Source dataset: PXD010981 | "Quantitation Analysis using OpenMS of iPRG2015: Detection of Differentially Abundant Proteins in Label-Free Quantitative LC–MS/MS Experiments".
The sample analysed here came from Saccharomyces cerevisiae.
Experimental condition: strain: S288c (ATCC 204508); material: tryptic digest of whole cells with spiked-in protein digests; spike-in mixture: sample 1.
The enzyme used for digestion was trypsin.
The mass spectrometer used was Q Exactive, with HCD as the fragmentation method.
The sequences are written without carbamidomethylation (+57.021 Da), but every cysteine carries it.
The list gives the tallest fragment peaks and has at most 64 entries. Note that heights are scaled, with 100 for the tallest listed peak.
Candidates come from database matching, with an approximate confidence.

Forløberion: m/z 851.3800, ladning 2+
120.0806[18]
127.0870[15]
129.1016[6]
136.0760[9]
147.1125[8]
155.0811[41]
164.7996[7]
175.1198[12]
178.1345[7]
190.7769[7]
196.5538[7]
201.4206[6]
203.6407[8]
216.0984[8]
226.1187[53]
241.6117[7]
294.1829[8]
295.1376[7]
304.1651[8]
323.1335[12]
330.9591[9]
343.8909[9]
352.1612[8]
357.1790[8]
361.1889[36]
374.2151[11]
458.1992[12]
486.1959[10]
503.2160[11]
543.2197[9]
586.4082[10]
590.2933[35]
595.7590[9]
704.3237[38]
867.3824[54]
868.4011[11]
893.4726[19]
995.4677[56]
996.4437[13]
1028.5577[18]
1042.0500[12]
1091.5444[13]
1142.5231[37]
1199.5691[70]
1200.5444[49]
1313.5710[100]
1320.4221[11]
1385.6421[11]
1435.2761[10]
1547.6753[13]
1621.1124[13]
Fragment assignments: 175.1198 -> y1 +R, 374.2151 -> y4 +AGA, 590.2933 -> y6 +SE, 704.3237 -> y7 +N, 867.3824 -> y8 +Y, 995.4677 -> y9 +Q, 1142.5231 -> y10 +F, 1313.5710 -> y12 +NG, 1547.6753 -> y14 +AY, 155.0811 -> b2 +GP, 226.1187 -> b3 +A, 503.2160 -> b5 +YN, 486.1959 -> b5-NH3, 543.2197 -> b6-NH3, 127.0870 -> a2, 120.0806 -> imm F, 136.0760 -> imm Y
First choice: GPAYNGFQYNSEAGAR
Match confidence: almost certain
Modifications: none
Elemental formula: C74H104N22O25
Matched intensity: 53%
Cleavages seen: 11 of 15
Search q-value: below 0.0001
Protein: Biotin--protein ligase (BPL1, P48445)
Precursor neutral mass: 1700.745 Da